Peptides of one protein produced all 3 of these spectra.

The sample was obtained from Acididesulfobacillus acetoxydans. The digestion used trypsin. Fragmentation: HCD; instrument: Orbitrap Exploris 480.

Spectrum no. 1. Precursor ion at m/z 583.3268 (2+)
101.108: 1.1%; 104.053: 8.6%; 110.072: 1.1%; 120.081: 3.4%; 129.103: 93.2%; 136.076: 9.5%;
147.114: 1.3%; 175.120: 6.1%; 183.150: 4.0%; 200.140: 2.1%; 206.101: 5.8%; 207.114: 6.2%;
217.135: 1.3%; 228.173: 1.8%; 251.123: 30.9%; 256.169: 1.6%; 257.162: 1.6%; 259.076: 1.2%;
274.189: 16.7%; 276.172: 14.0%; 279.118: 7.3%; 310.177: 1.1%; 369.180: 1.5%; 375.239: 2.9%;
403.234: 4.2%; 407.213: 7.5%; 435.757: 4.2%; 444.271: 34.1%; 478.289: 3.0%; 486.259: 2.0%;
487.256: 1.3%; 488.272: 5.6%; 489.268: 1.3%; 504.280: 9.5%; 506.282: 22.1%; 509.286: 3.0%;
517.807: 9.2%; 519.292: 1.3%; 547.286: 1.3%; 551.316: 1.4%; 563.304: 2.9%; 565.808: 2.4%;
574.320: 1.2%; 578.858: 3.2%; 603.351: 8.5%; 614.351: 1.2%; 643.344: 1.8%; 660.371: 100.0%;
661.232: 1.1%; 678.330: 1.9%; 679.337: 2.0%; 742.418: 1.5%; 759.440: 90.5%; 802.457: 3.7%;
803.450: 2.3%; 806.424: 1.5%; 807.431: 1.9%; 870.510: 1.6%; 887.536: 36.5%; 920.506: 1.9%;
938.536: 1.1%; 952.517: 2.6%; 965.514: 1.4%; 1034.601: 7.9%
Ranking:
* MFKVGVTEVR (prob. 99%)
Ions assigned: 660.371 = y6, 759.440 = y7, 887.536 = y8, 444.271 = y8^2, 251.123 = a2, 506.282 = b4, 274.189 = y2, 276.172 = int. FK, 504.280 = y4, 517.807 = y9^2, 104.053 = Imm-M, 603.351 = y5, 1034.601 = y9, 407.213 = b3, 279.118 = b2, 175.120 = y1, 488.272 = b4-H2O, 403.234 = y3, 435.757 = y8-NH3^2, 120.081 = Imm-F, 478.289 = a4, 563.304 = b5, 643.344 = y6-NH3, 228.173 = int. KV, 870.510 = y8-NH3, 257.162 = y2-NH3, 256.169 = int. VGV, 742.418 = y7-NH3, 487.256 = y4-NH3, 574.320 = precursor-H2O^2, 101.108 = Imm-K
Looks chimeric with: FPLKMGDTVR [z=2] - 375.239 = y3, 547.286 = y5, 678.330 = y6, 806.424 = y7

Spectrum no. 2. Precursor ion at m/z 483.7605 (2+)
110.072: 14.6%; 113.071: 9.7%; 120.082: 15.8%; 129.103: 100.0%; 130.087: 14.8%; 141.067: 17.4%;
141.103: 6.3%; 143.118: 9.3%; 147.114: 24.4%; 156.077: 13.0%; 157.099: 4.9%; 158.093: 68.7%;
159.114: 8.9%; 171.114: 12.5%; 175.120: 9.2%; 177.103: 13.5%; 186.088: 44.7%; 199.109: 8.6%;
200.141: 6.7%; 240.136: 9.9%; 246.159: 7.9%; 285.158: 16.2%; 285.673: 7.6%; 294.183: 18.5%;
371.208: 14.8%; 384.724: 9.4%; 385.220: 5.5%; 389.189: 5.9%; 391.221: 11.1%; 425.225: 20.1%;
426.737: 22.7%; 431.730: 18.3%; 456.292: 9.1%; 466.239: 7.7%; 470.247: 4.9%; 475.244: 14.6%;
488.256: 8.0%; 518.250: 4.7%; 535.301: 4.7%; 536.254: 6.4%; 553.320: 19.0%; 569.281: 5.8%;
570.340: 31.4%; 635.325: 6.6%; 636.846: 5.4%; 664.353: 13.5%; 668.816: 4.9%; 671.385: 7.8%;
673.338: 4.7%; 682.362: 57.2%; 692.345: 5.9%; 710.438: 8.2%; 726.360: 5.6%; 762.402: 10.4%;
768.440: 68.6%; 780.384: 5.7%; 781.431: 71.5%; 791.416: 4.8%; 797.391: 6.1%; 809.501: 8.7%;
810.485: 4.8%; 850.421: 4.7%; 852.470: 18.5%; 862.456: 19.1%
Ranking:
* NAVEKMFK (prob. 99%)
Ions assigned: 129.103 = y1-H2O, 781.431 = y6, 158.093 = a2, 682.362 = y5, 186.088 = b2, 147.114 = y1, 426.737 = y7^2, 425.225 = y3, 553.320 = y4, 294.183 = y2, 852.470 = y7, 285.158 = b3, 120.082 = Imm-F, 130.087 = y1-NH3, 475.244 = precursor-NH3^2, 664.353 = y5-H2O, 171.114 = int. AV, 391.221 = y6^2, 143.118 = int. AV-CO, 488.256 = int. VEKM, 536.254 = int. EKMF, 389.189 = int. EKM, 673.338 = b6

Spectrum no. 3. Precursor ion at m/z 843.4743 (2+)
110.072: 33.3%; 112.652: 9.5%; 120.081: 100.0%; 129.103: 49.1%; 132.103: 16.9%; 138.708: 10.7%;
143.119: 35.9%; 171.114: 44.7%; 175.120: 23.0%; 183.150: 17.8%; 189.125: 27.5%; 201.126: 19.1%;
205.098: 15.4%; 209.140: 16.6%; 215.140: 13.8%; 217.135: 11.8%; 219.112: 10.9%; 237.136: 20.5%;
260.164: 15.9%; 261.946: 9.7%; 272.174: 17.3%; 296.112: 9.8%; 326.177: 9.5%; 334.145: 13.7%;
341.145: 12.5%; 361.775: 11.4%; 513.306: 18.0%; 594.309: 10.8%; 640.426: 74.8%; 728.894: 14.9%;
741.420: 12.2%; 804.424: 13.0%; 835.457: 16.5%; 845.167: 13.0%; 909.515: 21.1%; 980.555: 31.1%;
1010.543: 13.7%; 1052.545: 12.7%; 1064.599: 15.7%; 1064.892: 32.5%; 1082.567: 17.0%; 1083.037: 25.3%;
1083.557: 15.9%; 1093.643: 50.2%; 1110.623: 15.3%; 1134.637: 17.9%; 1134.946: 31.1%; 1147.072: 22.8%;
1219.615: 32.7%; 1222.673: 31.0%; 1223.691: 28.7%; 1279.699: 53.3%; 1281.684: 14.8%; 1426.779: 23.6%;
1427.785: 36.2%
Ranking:
* AVVTLRPGDAIEGFAGL (prob. 99%)
Ions assigned: 120.081 = Imm-F, 640.426 = b6, 1279.699 = b13, 1093.643 = b11, 171.114 = b2, 1427.785 = b14 isotope, 143.119 = a2, 980.555 = b10, 1222.673 = b12, 189.125 = y2, 1426.779 = b14, 909.515 = b9, 201.126 = int. VT, 132.103 = y1, 260.164 = y3, 205.098 = int. GF, 215.140 = int. TL, 334.145 = int. EGF, 341.145 = int. PGDA

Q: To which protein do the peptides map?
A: Large ribosomal subunit protein uL23 (rplW, A0A8S0VVV5).

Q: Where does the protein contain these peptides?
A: NAVEKMFK (41-48), MFKVGVTEVR (46-55), AVVTLRPGDAIEGFAGL (79-95).

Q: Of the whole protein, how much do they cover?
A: 34% of the protein: 32 of 95 residues.